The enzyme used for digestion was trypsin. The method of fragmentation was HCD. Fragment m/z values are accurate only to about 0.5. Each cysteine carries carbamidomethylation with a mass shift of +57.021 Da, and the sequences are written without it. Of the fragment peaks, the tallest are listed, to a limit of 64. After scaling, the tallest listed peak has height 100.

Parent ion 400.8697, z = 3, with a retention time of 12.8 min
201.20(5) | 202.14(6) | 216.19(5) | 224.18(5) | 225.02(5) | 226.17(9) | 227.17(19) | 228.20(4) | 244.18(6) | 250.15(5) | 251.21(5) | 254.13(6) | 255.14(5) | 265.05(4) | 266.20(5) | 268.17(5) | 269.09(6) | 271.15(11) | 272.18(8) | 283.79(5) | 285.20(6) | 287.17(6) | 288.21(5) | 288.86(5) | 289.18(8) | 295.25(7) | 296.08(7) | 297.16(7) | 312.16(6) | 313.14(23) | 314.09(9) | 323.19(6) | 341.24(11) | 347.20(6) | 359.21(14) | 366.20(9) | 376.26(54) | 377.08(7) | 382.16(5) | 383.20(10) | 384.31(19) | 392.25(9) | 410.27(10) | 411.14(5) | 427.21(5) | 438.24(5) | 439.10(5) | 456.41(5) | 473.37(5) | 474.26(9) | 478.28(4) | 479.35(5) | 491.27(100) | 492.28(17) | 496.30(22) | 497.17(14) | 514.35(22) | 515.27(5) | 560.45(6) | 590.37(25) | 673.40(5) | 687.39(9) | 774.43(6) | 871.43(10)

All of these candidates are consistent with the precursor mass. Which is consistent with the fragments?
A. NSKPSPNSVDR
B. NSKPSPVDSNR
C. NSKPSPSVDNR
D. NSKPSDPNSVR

B.

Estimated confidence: secure, 99%
Assigned peaks: 289.18 is y2, 376.26 is y3, 491.27 is y4, 590.37 is y5, 687.39 is y6, 774.43 is y7, 871.43 is y8, 202.14 is b2, 514.35 is b5, 271.15 is y2-H2O, 359.21 is y3-NH3, 474.26 is y4-NH3, 312.16 is b3-H2O, 313.14 is b3-NH3, 410.27 is b4-NH3, 496.30 is b5-H2O, 377.08 is y3 isotope, 492.28 is y4 isotope, 515.27 is b5 isotope